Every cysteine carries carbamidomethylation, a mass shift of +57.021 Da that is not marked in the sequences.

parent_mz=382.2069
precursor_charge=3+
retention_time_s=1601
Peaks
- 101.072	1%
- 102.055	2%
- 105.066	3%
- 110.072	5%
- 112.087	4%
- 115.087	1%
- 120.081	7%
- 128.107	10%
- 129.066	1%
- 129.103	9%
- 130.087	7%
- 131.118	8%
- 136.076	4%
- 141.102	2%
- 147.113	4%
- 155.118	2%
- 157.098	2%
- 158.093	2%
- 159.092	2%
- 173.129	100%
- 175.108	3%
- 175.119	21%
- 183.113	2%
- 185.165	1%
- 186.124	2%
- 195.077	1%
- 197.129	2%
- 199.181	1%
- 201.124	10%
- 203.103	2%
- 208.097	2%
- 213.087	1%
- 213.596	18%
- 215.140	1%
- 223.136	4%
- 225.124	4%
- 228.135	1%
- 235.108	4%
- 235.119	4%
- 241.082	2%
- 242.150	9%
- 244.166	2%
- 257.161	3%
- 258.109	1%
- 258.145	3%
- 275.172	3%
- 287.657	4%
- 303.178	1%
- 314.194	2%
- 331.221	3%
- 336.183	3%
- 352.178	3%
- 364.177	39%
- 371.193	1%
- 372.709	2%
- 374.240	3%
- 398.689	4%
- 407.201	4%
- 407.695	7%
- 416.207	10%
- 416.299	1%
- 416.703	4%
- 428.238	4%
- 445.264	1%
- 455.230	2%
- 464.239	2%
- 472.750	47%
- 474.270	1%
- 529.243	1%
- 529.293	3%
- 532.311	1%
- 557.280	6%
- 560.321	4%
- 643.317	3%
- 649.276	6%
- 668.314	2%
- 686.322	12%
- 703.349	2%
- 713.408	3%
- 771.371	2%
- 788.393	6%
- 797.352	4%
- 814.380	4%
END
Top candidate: SILQEENRR
ID confidence: almost certain
Chemical formula: C46H81N17O17
Error: -0.7 ppm
Matched intensity: 54%
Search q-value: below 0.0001
Source protein: Integrin alpha-4 (ITGA4, P13612)
Protein's organism: Homo sapiens
Ions assigned: immonium Q 101.07 | immonium E 102.06 | immonium R-17 112.09 | y_1-17 158.09 | a_2 173.13 | y_1 175.12 | b_2-18 183.11 | b_2 201.12 | y_3(2+) 223.14 | internal LQ 242.15 | internal QE 258.11 | y_4(2+) 287.66 | y_2-17 314.19 | y_2 331.22 | y_5(2+) 352.18 | internal LQE 371.19 | y_6-18(2+) 407.20 | y_6-17(2+) 407.70 | y_6(2+) 416.21 | y_3-17 428.24 | y_3 445.26 | y_7-17(2+) 464.24 | y_7(2+) 472.75 | y_8(2+) 529.29 | y_4-17 557.28 | y_5-17 686.32 | y_5 703.35

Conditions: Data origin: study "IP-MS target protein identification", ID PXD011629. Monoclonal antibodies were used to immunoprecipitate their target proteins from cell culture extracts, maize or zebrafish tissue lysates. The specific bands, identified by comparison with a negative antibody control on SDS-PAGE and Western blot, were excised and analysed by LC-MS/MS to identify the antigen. Experimental condition: material: SDS-PAGE gel band of immunoprecipitate; treatment: immunoprecipitation with monoclonal antibody; extract: antibody pull-down, in-gel digest. Protein cleavage by trypsin. Spectra were acquired by HCD fragmentation.